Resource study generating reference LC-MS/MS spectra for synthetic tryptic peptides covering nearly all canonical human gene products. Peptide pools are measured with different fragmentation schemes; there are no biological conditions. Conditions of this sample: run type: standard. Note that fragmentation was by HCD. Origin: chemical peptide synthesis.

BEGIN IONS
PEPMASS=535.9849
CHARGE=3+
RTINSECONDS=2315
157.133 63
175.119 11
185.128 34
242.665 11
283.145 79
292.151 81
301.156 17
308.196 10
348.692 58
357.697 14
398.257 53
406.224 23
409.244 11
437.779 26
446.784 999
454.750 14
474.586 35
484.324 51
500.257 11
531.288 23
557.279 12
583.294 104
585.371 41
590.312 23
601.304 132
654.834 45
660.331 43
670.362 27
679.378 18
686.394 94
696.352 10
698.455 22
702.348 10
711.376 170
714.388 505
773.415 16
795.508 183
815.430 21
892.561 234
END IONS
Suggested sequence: RGGQTTLPPLTPIVR
Match probability: 99%
Modified residues: none
Monoisotopic mass: 1604.9362 Da
Mass error: -2.1 ppm
Explained intensity: 81%
Bonds covered: 8 of 14
Precursor neutral mass: 1604.933 Da
Order not fixed by the main ion series: R1-T5, P12-V14
Fragment matches: 446.784 is y8^2+ | 714.388 is b7 | 892.561 is y8 | 795.508 is y7 | 601.304 is b6 | 583.294 is b6-H2O | 686.394 is a7 | 292.151 is b6-H2O^2+ | 348.692 is b7-H2O^2+ | 398.257 is y7^2+ | 484.324 is y4 | 585.371 is y5 | 437.779 is y8-H2O^2+ | 406.224 is b8^2+ | 698.455 is y6 | 301.156 is b6^2+ | 357.697 is b7^2+ | 454.750 is b9^2+ | 242.665 is y4^2+ | 409.244 is int(TLPP) | 175.119 is y1 | 500.257 is b5 | 308.196 is int(LPP)